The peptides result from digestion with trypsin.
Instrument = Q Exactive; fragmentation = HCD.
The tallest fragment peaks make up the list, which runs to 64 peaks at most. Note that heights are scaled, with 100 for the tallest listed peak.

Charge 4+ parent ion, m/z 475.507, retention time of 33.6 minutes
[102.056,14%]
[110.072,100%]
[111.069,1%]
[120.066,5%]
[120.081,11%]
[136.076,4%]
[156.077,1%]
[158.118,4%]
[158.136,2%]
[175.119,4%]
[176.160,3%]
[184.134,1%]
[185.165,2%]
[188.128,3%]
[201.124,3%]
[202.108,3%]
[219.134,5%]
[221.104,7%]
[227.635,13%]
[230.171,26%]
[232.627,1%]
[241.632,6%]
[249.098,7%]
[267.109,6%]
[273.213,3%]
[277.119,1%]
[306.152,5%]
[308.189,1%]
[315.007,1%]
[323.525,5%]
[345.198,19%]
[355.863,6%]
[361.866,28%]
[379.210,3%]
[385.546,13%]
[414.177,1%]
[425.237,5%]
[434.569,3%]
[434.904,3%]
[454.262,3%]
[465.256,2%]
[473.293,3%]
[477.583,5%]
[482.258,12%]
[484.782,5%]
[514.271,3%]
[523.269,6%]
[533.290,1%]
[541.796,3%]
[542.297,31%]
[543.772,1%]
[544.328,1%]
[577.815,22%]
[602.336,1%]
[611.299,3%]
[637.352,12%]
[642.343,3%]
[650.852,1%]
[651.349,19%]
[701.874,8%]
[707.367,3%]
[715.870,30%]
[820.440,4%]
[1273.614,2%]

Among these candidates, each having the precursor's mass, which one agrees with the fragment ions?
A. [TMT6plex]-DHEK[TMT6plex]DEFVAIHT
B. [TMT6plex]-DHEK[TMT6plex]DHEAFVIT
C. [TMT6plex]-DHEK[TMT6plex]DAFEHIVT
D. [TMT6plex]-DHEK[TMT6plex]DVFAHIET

It's C: [TMT6plex]-DHEK[TMT6plex]DAFEHIVT. Totals of matched b and y ions: 10 for A, 11 for B, 18 for C and 10 for D.

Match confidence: confident
Annotation: 120.066 -> y1; 219.134 -> y2; 345.198 -> b1; 482.258 -> b2; 241.632 -> b2^2+; 611.299 -> b3; 306.152 -> b3^2+; 484.782 -> b4^2+; 323.525 -> b4^3+; 542.297 -> b5^2+; 361.866 -> b5^3+; 577.815 -> b6^2+; 385.546 -> b6^3+; 651.349 -> b7^2+; 434.569 -> b7^3+; 715.870 -> b8^2+; 477.583 -> b8^3+; 523.269 -> b9^3+; 102.056 -> y1-H2O; 201.124 -> y2-H2O; 232.627 -> b2-H2O^2+; 533.290 -> b5-H2O^2+; 642.343 -> b7-H2O^2+; 454.262 -> a2; 249.098 -> HE-H2O internal; 267.109 -> HE internal; 277.119 -> FE internal; 414.177 -> FEH internal; 473.293 -> K[TMT6plex]D internal; 544.328 -> K[TMT6plex]DA internal; 602.336 -> EK[TMT6plex]D internal; 110.072 -> immonium H; 120.081 -> immonium F; 230.171 -> tag ion; 434.904 -> b7^3+ 13C